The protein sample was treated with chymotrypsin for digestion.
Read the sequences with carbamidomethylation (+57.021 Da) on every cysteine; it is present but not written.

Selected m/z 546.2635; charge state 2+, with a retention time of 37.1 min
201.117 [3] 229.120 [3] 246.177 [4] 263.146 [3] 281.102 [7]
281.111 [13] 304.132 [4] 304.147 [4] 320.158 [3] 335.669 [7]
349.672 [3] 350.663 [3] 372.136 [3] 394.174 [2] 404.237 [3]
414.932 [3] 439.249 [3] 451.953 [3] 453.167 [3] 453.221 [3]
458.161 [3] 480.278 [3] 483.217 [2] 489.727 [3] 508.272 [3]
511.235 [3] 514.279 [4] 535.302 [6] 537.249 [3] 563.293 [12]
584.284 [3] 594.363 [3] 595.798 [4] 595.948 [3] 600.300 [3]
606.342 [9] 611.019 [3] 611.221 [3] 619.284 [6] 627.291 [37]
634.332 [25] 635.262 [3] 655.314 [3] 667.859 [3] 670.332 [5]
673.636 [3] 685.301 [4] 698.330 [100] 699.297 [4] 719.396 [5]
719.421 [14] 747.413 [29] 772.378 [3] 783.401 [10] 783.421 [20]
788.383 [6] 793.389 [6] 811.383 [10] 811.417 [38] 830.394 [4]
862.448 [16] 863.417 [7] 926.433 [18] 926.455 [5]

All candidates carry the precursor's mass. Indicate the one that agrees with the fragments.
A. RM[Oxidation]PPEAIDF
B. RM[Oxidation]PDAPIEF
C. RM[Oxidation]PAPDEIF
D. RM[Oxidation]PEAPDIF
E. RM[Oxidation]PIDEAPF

A, RM[Oxidation]PPEAIDF. Matched fragment ions of the b and y series: 8 for A, 3 for B, 3 for C, 5 for D and 4 for E.

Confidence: 0.99
Identified fragments: 229.120 -> ID internal; 281.111 -> y(2); 304.147 -> b(2); 349.672 -> b(6)++; 537.249 -> precursor-H2O++; 563.293 -> b(5)-CH4SO; 627.291 -> b(5); 634.332 -> b(6)-CH4SO; 670.332 -> a(6); 698.330 -> b(6); 747.413 -> b(7)-CH4SO; 783.421 -> a(7); 788.383 -> y(7); 793.389 -> b(7)-H2O; 811.417 -> b(7); 862.448 -> b(8)-CH4SO; 926.433 -> b(8)